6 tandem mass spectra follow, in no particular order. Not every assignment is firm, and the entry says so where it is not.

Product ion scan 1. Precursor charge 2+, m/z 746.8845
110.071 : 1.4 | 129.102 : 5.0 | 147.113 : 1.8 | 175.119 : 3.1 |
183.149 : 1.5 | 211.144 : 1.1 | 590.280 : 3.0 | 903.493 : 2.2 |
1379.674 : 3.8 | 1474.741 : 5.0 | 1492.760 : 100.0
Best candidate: IPIEDGSGEVVLSR with a sodium ion in place of a proton (+21.982 Da) (unlocalised) (confidence 40%)
Peak labels: 1492.760 is precursor, 1379.674 is y13, 175.119 is y1, 590.280 is b5, 903.493 is y9, 183.149 is a2, 211.144 is b2

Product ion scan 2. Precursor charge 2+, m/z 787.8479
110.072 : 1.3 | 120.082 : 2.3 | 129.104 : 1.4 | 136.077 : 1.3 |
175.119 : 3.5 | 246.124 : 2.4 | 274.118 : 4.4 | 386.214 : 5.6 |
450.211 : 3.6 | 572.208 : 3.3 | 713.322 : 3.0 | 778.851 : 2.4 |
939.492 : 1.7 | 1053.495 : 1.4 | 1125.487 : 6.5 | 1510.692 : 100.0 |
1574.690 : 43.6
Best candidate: SWFEPLVEDM(+15.99)QR + a sodium ion in place of a proton (+21.982 Da) (site open) (confidence 35%)
Peak labels: 1574.690 is precursor, 1125.487 is b9, 386.214 is y3-CH4SO, 274.118 is b2, 450.211 is y3, 175.119 is y1, 572.208 is b4, 778.851 is precursor-H2O++, 246.124 is a2, 120.082 is immonium F, 939.492 is y8-CH4SO

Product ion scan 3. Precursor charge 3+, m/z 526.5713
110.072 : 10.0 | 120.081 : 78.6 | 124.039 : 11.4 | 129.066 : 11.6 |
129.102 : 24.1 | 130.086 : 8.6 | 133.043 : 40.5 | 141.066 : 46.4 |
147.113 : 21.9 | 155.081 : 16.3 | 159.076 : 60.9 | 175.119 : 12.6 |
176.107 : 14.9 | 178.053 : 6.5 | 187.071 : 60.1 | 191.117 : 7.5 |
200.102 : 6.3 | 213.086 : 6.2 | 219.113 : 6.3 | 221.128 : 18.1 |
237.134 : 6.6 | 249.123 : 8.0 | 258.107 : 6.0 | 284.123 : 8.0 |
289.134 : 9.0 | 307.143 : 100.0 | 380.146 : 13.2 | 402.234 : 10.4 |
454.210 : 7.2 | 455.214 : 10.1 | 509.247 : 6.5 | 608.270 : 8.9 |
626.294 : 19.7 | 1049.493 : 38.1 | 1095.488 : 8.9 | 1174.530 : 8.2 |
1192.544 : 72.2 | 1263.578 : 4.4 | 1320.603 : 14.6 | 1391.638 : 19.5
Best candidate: GEAGAPGEEDIQGPTK with a sodium ion in place of a proton (+21.982 Da) (unlocalised) (confidence 90%)
Protein match: Secretogranin-1 (CHGB, P05060)
Peak labels: 1192.544 is y11, 159.076 is a2, 187.071 is b2, 129.102 is y1-H2O, 147.113 is y1, 1391.638 is y14, 1320.603 is y13, 402.234 is y4, 455.214 is y8++, 1095.488 is y10, 130.086 is y1-NH3, 1174.530 is y11-H2O, 284.123 is internal-PGE, 200.102 is internal-AGA, 258.107 is b3, 1263.578 is y12

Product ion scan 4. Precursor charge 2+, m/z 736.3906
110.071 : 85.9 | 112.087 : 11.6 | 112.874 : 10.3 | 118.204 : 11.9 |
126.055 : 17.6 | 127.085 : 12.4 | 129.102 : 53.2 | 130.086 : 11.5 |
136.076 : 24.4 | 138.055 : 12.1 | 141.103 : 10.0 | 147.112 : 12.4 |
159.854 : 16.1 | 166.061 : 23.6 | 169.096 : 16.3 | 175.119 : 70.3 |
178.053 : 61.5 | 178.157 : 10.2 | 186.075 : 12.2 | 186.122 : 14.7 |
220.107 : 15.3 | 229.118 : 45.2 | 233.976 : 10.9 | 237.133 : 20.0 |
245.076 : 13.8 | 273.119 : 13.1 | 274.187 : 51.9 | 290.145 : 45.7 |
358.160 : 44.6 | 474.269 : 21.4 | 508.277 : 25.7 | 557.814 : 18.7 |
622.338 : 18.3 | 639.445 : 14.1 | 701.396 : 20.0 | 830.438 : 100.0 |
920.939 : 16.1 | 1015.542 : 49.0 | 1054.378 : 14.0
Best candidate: LDEVK(+57.02)EQVAEVR (confidence 75%)
Peak labels: 830.438 is y7, 175.119 is y1, 274.187 is y2, 1015.542 is y8, 229.118 is b2, 358.160 is b3, 508.277 is y8++, 474.269 is y4, 701.396 is y6, 557.814 is y9++, 622.338 is y10++, 245.076 is internal-DE, 112.087 is immonium R-NH3

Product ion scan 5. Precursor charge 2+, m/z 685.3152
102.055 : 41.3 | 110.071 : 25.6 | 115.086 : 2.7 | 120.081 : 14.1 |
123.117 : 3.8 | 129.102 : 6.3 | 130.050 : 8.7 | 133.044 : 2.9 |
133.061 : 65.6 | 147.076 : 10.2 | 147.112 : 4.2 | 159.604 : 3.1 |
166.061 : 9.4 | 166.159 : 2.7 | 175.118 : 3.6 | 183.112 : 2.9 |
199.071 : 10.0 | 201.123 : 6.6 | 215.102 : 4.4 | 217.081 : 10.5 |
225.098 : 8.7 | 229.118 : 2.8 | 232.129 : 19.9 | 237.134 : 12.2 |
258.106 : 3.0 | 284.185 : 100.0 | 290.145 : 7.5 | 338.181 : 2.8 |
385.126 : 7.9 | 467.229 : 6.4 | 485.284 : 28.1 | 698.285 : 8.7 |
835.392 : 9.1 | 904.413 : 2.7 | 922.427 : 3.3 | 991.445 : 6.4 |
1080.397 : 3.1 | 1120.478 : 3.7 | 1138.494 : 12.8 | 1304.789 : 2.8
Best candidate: ISHELD(-18.01)SASSEVN (confidence 65%); ISHELDS(-18.01)ASSEVN (confidence 20%)
Same sequence; the site is what is uncertain.
Peak labels, assuming the first: 133.061 is y1, 102.055 is immonium E, 110.071 is immonium H, 232.129 is y2, 1138.494 is b11, 835.392 is b8, 201.123 is b2, 991.445 is b10-H2O, 467.229 is b4, 215.102 is y2-NH3, 1120.478 is b11-H2O, 922.427 is b9, 183.112 is b2-H2O, 338.181 is b3, 904.413 is b9-H2O

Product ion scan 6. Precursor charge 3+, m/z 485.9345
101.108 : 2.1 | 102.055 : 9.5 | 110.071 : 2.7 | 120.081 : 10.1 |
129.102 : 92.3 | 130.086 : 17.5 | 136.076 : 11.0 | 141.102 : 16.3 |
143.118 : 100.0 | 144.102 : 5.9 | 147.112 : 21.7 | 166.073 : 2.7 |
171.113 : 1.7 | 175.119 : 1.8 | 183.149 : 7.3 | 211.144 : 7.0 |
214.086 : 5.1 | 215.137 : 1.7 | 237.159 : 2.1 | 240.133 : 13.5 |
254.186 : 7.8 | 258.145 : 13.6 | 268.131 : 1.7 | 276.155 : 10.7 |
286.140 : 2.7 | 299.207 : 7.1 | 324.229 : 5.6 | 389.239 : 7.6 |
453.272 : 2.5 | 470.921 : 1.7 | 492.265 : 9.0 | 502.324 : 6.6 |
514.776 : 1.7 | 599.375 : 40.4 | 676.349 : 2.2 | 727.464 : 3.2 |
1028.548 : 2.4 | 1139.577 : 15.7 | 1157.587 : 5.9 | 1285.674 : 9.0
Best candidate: (+57.02)-LKEPPVDIC(+57.02)LSK (confidence 35%)
Peak labels: 143.118 is a1, 129.102 is y1-H2O, 147.112 is y1, 130.086 is y1-NH3, 141.102 is b2-H2O++, 1139.577 is y10-H2O, 258.145 is internal-KE, 240.133 is internal-KE-H2O, 102.055 is immonium E, 1285.674 is y11, 299.207 is b2, 1157.587 is y10, 1028.548 is y9, 101.108 is immonium K, 171.113 is b1, 514.776 is y9++

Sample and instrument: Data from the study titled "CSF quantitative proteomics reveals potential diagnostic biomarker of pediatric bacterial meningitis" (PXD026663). The sample was sourced from Homo sapiens. For digestion, trypsin was used. The peptides were measured on Q Exactive. Fragments with a clear isotope pattern were recalculated as singly charged ions.